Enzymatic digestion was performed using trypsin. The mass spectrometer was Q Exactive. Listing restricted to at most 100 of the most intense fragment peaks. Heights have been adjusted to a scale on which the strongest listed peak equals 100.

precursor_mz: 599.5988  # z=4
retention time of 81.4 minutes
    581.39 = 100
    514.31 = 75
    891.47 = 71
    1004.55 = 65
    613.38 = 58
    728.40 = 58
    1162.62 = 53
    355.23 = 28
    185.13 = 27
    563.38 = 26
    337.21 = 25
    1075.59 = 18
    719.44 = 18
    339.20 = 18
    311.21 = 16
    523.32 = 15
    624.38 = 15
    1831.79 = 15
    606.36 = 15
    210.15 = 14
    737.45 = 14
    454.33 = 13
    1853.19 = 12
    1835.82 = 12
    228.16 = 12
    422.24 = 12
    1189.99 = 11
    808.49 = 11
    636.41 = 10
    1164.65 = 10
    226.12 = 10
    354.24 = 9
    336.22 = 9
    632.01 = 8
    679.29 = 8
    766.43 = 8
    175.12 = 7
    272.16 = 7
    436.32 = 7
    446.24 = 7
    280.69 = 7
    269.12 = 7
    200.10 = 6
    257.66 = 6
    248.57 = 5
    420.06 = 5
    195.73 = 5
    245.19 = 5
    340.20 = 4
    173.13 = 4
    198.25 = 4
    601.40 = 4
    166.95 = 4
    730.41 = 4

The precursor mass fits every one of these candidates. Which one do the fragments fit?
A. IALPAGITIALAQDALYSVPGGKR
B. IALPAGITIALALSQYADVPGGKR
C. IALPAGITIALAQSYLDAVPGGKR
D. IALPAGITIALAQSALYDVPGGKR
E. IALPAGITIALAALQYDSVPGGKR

Answer: D (IALPAGITIALAQSALYDVPGGKR). b and y ions matched: 9 for A, 9 for B, 10 for C, 14 for D and 8 for E.

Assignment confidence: confident
Assignments: y1 at 175.12, b2 at 185.13, int AQ at 200.10, int PAG at 226.12, y5^2 at 257.66, int GIT at 272.16, int LPAG at 339.20, y8^2 at 446.24, y5 at 514.31, b6 at 523.32, y6 at 613.38, b7 at 636.41, b8-18 at 719.44, y7 at 728.40, b8 at 737.45, y8 at 891.47, y9 at 1004.55, y10 at 1075.59, y11 at 1162.62